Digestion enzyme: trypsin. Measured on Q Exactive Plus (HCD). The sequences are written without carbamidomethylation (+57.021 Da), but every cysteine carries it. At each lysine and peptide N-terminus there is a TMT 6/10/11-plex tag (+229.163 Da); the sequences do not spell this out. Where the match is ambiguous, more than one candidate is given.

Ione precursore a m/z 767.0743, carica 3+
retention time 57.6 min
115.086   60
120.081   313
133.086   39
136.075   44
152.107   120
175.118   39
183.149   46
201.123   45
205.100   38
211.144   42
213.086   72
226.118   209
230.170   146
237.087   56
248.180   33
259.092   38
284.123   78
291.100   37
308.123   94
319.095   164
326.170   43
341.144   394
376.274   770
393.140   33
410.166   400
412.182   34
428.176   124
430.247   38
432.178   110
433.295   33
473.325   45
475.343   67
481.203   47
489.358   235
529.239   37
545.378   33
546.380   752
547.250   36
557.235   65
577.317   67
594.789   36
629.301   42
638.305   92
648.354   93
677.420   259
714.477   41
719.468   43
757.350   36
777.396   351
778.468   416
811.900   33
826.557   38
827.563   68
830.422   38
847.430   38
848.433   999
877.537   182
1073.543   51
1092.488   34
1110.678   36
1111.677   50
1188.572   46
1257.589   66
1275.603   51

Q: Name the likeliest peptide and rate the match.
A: EAFAEAPQDSFVTMGIK [0.99]

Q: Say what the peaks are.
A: 120.081 -> imm(F), 201.123 -> internal VT, 226.118 -> internal PQ, 230.170 -> intact tag, 341.144 -> internal PQD, 376.274 -> y1, 412.182 -> internal APQD, 428.176 -> internal PQDS, 430.247 -> b2, 489.358 -> y2, 546.380 -> y3, 577.317 -> b3, 648.354 -> b4, 677.420 -> y4, 777.396 -> b5, 778.468 -> y5, 830.422 -> b6-18, 848.433 -> b6, 877.537 -> y6, 1073.543 -> b8, 1188.572 -> b9, 1257.589 -> b10-18, 1275.603 -> b10

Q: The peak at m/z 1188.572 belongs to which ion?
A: It is b9 at m/z 1188.572: the first 9 residues (EAFAEAPQD), charge 1+.